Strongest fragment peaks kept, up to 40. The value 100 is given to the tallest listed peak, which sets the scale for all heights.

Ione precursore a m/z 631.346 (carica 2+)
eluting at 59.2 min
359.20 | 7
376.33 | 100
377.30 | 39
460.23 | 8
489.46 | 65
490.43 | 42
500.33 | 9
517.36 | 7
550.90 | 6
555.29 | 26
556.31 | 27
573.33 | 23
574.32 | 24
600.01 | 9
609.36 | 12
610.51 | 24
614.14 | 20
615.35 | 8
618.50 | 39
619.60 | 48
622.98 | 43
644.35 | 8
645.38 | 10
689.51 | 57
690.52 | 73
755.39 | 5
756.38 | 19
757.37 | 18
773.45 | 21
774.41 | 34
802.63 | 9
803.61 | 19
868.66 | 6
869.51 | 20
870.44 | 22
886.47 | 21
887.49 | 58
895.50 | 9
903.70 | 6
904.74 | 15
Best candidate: DNETLAELK(tmt)
Chance of being right: 99%
Monoisotopic mass: 1260.6764 Da
Cleavages seen: 6 of 8
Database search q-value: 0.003
From protein: Tropomodulin-3 (TMOD3, Q9NYL9)
Protein positions: 281-289
Precursor neutral mass: 1260.677 Da
Order taken from the database: D1-E3
Fragment annotation:
359.20	b3
376.33	y1
460.23	b4
489.46	y2
555.29	b5-H2O
556.31	b5-NH3
573.33	b5
618.50	y3
644.35	b6
689.51	y4
755.39	b7-H2O
756.38	b7-NH3
773.45	b7
802.63	y5
868.66	b8-H2O
869.51	b8-NH3
886.47	b8
903.70	y6

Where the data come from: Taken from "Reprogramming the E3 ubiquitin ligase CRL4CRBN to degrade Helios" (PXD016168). In terms of species, the sample is from Homo sapiens. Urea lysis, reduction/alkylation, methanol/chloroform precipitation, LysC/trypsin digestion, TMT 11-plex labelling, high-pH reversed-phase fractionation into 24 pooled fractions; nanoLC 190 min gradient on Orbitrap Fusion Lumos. Experimental condition: run type: fraction series; strain: Jurkat; material: cells; health: T-cell acute lymphoblastic leukemia cell line; time: 4 hours; tmt channels: vehicle (DMSO) x3, ALV1 1 µM, ALV2 1 µM; fraction: 14. Digested with trypsin. Fragmentation: CID; instrument: Orbitrap Fusion Lumos. Low-resolution MS/MS; allow 0.5 m/z on fragment masses.